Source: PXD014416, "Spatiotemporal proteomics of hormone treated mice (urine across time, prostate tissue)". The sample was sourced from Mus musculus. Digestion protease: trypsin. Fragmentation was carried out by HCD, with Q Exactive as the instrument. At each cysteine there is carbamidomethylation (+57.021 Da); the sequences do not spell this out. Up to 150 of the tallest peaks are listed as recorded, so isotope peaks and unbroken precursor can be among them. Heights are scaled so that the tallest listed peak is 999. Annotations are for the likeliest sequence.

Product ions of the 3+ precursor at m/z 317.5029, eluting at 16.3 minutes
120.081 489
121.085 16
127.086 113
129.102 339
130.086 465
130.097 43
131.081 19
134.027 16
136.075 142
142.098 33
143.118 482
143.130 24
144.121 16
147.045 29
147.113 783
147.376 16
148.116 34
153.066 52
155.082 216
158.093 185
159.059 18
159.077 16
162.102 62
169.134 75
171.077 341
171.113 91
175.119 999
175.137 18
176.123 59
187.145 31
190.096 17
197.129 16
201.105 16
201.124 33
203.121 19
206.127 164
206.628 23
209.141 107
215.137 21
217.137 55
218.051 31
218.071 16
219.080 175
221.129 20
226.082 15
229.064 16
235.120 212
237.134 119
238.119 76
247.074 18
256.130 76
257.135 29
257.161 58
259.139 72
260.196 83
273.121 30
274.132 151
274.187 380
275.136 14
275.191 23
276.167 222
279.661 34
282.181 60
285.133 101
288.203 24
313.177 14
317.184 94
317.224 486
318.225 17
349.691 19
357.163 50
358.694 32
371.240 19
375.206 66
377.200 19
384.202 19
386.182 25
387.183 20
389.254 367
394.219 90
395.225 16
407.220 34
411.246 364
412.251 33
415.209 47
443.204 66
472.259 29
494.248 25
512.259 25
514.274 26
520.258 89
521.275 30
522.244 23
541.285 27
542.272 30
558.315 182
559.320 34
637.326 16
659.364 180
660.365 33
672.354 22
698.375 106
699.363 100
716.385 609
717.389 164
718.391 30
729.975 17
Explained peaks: 175.119 [y1]; 274.187 [y2]; 411.246 [y3]; 206.127 [y3²⁺]; 558.315 [y4]; 279.661 [y4²⁺]; 659.364 [y5]; 716.385 [y6]; 358.694 [y6²⁺]; 407.220 [y7²⁺]; 235.120 [b2]; 158.093 [y1-NH3]; 257.161 [y2-NH3]; 394.219 [y3-NH3]; 541.285 [y4-NH3]; 698.375 [y6-H2O]; 699.363 [y6-NH3]; 349.691 [y6-H2O²⁺]; 274.132 [b3-H2O]; 522.244 [b5-H2O]; 127.086 [int(PG-CO)]; 131.081 [int(GT-CO)]; 155.082 [int(PG)]; 159.077 [int(GT)]; 209.141 [int(HV-CO)]; 237.134 [int(HV)]; 238.119 [int(PGT-H2O)]; 256.130 [int(PGT)]; 285.133 [int(FH)]; 384.202 [int(FHV)]; 386.182 [int(TFH)]; 443.204 [int(GTFH)]; 120.081 [immonium F]; 121.085 [immonium F M+1]; 176.123 [y1 M+1]; 206.628 [y3²⁺ M+1]; 257.135 [int(PGT) M+1]; 275.136 [b3-H2O M+1]; 275.191 [y2 M+1]; 395.225 [y3-NH3 M+1]; 412.251 [y3 M+1]; 559.320 [y4 M+1]; 660.365 [y5 M+1]; 717.389 [y6 M+1]; 718.391 [y6 M+2]
Proposed sequence: HPGTFHVR - confident, 99%
Monoisotopic mass: 949.4882 Da
Precursor error: -1.4 ppm
Explained intensity: 51%
Backbone bonds with an ion: 7 of 7
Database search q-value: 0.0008
From protein: Beta-defensin 50 (Defb50, Q6TU36)
Location: 24-31
Order not fixed by the main ion series: none